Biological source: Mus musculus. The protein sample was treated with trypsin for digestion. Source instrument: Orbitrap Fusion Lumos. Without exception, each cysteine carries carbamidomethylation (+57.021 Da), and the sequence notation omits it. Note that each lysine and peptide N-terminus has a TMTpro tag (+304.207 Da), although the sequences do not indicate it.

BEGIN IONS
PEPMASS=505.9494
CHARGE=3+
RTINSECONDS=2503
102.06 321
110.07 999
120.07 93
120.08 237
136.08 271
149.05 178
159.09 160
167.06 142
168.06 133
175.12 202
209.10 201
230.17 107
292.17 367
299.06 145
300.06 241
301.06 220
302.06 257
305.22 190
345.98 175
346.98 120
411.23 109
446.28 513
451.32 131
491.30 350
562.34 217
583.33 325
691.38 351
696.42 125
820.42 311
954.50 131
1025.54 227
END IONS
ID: WAEELHALSR
P(correct): 0.99
Other candidates: none
Elemental formula: C62[13C]7H107N17[15N]2O19; Calculated monoisotopic mass: 1514.8166 Da; Cleavages seen: 7 of 9; Source protein: Protein arginine N-methyltransferase 9 (Prmt9, Q3U3W5); Residues: 73-82; Taxon: Mus musculus; Residues the ladder does not order: A7-S9
Ion assignments:
110.07,imm(H)
446.28,y4
292.17,y5++
691.38,b3
491.30,b1
583.33,y5
102.06,imm(E)
820.42,b4
1025.54,y9
562.34,b2
175.12,y1
209.10,internal HA
305.22,whole tag
159.09,imm(W)
954.50,y8
696.42,y6